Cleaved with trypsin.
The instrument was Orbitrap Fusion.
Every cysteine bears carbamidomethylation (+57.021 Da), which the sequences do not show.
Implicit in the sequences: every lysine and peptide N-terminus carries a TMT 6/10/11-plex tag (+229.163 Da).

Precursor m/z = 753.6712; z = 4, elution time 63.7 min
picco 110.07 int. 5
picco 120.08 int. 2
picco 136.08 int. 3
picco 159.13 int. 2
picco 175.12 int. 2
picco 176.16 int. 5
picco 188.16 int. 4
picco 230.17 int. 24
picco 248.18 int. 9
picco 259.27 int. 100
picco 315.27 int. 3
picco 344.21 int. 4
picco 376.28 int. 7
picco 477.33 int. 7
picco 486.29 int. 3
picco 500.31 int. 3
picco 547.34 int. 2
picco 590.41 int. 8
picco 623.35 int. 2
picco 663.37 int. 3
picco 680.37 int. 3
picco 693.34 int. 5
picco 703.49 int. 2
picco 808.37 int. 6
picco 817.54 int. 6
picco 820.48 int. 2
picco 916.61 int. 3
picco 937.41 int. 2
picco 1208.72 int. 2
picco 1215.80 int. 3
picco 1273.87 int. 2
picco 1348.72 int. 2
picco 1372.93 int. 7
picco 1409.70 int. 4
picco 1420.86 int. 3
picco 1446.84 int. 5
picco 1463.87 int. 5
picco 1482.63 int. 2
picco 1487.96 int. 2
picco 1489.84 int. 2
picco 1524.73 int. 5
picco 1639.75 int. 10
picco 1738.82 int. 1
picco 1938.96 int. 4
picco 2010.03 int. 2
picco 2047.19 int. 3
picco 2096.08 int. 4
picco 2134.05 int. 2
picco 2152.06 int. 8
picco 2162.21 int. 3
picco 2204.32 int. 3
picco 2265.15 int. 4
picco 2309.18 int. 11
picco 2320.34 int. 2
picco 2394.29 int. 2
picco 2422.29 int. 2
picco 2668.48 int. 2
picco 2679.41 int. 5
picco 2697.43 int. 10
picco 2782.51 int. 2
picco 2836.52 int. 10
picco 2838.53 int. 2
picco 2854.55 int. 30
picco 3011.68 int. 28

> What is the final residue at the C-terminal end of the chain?
K, that is, lysine.

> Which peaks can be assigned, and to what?
376.28 is y1 +K, 477.33 is y2 +T, 590.41 is y3 +L, 703.49 is y4 +I, 817.54 is y5 +N, 916.61 is y6 +V, 1273.87 is y7 +K, 1372.93 is y8 +V, 1487.96 is y9 +D, 2204.32 is y13, 2668.48 is y17, 344.21 is b1 +N, 693.34 is b4 +FSD, 808.37 is b5 +D, 937.41 is b6 +E, 1409.70 is b8 +KN(deam), 1524.73 is b9 +D, 1639.75 is b10 +D, 1738.82 is b11 +V, 2096.08 is b12 +K, 2309.18 is b14 +VN, 2422.29 is b15 +I, 2394.29 is a15, 3011.68 is parent, 120.08 is immonium F, 230.17 is whole tag

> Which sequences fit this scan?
{"NFSDDEKN(deam)DDVKVNILTK": 0.99}

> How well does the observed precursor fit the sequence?
The mass error is -2.6 ppm, as the calculated m/z is 753.6731.